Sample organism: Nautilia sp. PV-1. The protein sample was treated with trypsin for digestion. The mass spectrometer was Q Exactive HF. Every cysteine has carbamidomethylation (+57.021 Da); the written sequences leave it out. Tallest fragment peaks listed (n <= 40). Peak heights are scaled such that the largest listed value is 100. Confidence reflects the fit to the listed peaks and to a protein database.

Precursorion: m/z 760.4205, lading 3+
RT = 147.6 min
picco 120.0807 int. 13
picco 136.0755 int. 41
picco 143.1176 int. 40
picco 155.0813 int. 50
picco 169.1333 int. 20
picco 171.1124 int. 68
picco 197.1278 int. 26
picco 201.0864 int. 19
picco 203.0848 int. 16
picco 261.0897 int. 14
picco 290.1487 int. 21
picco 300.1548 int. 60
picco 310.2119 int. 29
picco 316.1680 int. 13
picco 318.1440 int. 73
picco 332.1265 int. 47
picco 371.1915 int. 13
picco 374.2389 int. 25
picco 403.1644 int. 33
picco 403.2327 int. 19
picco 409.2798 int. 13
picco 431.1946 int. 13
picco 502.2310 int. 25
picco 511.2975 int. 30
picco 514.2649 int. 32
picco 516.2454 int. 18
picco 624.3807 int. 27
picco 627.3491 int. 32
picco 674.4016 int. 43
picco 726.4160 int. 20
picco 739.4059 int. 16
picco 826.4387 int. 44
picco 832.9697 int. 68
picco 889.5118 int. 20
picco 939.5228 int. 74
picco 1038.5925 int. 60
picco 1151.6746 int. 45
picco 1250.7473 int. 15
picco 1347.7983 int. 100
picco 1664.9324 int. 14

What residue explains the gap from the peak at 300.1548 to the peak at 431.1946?
The match is methionine (M): gap 131.0398, residue mass 131.0405.

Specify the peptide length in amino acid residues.
21 residues in total.

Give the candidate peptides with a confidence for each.
VAEMALPGYPVLVLSDIHNLK [very high, 99%]

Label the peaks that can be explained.
1347.7983,y12
939.5228,y8
318.1440,PGY internal
832.9697,y15++
171.1124,b2
1038.5925,y9
300.1548,b3
155.0813,PG internal
332.1265,AEM internal
1151.6746,y10
826.4387,y7
674.4016,y12++
136.0755,imm(Y)
143.1176,a2
403.1644,AEMA internal
627.3491,PGYPVL internal
514.2649,PGYPV internal
511.2975,y4
310.2119,PVL internal
624.3807,y5
197.1278,PV internal
502.2310,b5
374.2389,y3
889.5118,y16++
169.1333,PV-CO internal
201.0864,AE internal
203.0848,MA internal
739.4059,y6
1250.7473,y11
1664.9324,y15
261.0897,EM internal
409.2798,PVLV internal
431.1946,b4
316.1680,MAL internal

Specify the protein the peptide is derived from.
Secretion protein HlyD (NAMH_1439, B9L643, Nautilia profundicola), residues 183 to 203.

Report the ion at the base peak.
The ion y12 gives the peak at m/z 1347.7983; it corresponds to the last 12 residues (PVLVLSDIHNLK), charge 1+.

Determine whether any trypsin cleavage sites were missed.
None present.